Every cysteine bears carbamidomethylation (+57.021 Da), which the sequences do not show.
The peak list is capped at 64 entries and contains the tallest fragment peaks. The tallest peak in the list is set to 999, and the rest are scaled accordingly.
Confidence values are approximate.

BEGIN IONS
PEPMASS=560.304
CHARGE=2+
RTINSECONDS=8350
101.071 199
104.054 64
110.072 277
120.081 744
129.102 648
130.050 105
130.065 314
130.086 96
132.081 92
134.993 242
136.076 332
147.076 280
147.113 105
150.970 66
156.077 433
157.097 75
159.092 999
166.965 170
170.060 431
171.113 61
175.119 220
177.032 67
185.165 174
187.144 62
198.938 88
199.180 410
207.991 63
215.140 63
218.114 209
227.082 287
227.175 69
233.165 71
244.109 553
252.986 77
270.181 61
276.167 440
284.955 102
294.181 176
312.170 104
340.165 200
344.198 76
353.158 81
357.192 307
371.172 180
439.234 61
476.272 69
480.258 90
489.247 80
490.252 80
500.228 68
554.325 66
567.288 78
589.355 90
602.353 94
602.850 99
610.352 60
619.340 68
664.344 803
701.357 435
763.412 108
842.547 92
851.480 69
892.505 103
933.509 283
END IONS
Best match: WGLVPSWFK
Confidence: very strong
PTMs: none | Elemental formula: C58H78N12O11 | Backbone bonds with an ion: 8 of 8 | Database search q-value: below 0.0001 | Residues the ladder does not order: none
Fragment annotation: F immonium (120.081); y1-H2O (129.102); y1-NH3 (130.086); y1 (147.113); W immonium (159.092); b2 (244.109); internal GLV (270.181); y2 (294.181); internal PSW-H2O (353.158); b3 (357.192); internal PSW (371.172); y3 (480.258); y4 (567.288); y5 (664.344); y6 (763.412); y8 (933.509)

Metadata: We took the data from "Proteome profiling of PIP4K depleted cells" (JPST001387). Organism: Homo sapiens. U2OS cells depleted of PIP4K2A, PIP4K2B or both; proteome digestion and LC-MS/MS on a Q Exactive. Sample conditions: strain: U2OS; material: cells. Cleavage enzyme: trypsin. Run on Q Exactive.